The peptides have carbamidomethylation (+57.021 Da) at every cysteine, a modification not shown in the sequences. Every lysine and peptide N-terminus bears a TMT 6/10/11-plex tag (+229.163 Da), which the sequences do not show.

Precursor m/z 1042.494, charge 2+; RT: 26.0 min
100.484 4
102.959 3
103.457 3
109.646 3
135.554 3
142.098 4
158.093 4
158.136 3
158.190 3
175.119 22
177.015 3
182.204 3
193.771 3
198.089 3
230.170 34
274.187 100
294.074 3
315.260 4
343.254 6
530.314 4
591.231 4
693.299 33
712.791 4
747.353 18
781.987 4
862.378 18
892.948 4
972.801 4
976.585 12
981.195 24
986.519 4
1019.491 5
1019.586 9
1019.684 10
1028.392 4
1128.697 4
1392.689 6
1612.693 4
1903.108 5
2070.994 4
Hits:
1) IECDDKGDGSCDVR, probability 99%
Matched intensity: 63%
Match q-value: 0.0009
Observed mass: 2082.973 Da
Residues whose order the peaks leave open: C3-D4, K6-D8, G9-D12
Interpreted peaks:
274.187: y2
230.170: tag ion
693.299: y6
175.119: y1
862.378: b5
747.353: b4
343.254: b1
158.093: y1-NH3
1612.693: y12
530.314: int(DKG)
315.260: a1

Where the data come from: Taxon: Mus musculus. Sample conditions: strain: C57BL/6 background; material: tibialis anterior muscle; health: mixed: healthy and Duchenne muscular dystrophy models; multiplexed genotypes: wild type, mdx, mdx52 (3 mice each); fraction: IEF fraction 08. The protease here was trypsin. The instrument was Q Exactive, and the fragmentation method was HCD.